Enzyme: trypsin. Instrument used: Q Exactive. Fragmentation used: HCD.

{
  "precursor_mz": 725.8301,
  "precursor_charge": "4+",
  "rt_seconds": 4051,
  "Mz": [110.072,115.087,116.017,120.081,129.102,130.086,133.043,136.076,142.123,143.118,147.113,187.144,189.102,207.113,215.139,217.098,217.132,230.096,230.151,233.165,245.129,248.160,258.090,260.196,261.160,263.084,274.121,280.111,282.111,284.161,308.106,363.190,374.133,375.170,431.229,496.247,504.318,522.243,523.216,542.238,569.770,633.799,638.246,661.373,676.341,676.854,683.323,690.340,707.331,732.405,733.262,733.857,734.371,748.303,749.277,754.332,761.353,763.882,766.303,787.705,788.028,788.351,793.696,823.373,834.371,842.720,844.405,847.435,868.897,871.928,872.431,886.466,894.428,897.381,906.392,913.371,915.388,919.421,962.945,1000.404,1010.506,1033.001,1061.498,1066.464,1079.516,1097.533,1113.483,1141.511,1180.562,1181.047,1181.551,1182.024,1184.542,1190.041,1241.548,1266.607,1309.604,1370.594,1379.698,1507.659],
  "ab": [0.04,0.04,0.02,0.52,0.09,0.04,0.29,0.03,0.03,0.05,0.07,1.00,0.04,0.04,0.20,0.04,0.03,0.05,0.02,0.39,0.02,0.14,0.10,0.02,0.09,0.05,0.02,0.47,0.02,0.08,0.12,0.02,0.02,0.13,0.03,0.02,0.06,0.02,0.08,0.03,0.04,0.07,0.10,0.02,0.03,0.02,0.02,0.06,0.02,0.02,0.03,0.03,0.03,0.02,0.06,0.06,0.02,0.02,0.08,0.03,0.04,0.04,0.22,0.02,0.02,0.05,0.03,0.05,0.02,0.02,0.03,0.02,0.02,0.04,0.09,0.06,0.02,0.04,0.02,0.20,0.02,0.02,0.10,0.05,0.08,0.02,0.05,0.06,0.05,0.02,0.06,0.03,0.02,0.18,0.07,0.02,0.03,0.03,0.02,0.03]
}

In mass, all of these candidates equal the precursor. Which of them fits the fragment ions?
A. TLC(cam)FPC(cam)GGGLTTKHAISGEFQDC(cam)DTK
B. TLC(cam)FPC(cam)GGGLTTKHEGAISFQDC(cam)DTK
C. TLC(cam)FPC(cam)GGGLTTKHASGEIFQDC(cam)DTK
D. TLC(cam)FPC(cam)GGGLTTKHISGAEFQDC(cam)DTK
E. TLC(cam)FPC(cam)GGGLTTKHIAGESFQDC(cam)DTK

TLC(cam)FPC(cam)GGGLTTKHEGAISFQDC(cam)DTK (B).

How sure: almost certain, 99%
Annotated peaks: 187.144 = a2+, 120.081 = immonium F, 280.111 = internal C(cam)F-CO, 133.043 = immonium C(cam), 793.696 = y22+++, 215.139 = b2+, 1000.404 = y8+, 1190.041 = y22++, 248.160 = y2+, 375.170 = b3+, 308.106 = internal C(cam)F, 1061.498 = y20++, 638.246 = y5+, 258.090 = internal PC(cam), 129.102 = y1-H2O+, 523.216 = y4+, 766.303 = y6+, 147.113 = y1+, 1241.548 = y11+, 913.371 = y7+, 749.277 = y6-NH3+, 754.332 = y13++, 1141.511 = y21++, 230.096 = internal PC(cam)-CO, 1113.483 = y9+, 842.720 = y23+++, 1180.562 = b22-H2O++, 130.086 = y1-NH3+, 110.072 = immonium H, 919.421 = y16++, 1370.594 = y12+, 1507.659 = y13+, 217.132 = internal FP-CO, 542.238 = internal PC(cam)GGGL, 274.121 = internal LC(cam), 230.151 = y2-H2O+, 245.129 = internal FP, 761.353 = y21+++, 748.303 = y6-H2O+, 522.243 = b4+, 1033.001 = y19++, 1181.047 = b22-NH3++, 1184.542 = y10+, 868.897 = y15++, 894.428 = b17++, 363.190 = y3+